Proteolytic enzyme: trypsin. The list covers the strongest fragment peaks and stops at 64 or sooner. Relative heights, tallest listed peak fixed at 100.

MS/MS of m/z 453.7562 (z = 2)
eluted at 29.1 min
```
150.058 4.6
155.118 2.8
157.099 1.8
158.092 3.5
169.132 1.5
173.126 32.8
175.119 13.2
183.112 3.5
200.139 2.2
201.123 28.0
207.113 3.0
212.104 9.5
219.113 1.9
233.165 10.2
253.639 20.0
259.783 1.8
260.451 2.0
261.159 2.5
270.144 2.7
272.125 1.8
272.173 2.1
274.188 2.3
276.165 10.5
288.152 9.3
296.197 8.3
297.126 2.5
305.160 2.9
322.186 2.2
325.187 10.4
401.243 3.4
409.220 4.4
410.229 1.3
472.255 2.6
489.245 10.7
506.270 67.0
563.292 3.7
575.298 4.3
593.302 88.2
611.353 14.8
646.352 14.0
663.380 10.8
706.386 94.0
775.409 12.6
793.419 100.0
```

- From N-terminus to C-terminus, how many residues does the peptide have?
  8 residues.

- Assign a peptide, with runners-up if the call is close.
  LSLSPSFR - very high

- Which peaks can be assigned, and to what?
  y1	175.12
y2	322.19
y3	409.22
y4	506.27
y4(2+)	253.64
y5	593.30
y6	706.39
y7	793.42
b2	201.12
b4	401.24
y1-NH3	158.09
y2-NH3	305.16
y4-NH3	489.25
y5-H2O(2+)	288.15
y7-H2O	775.41
b2-H2O	183.11
b3-H2O	296.20
a2	173.13
int SPS	272.13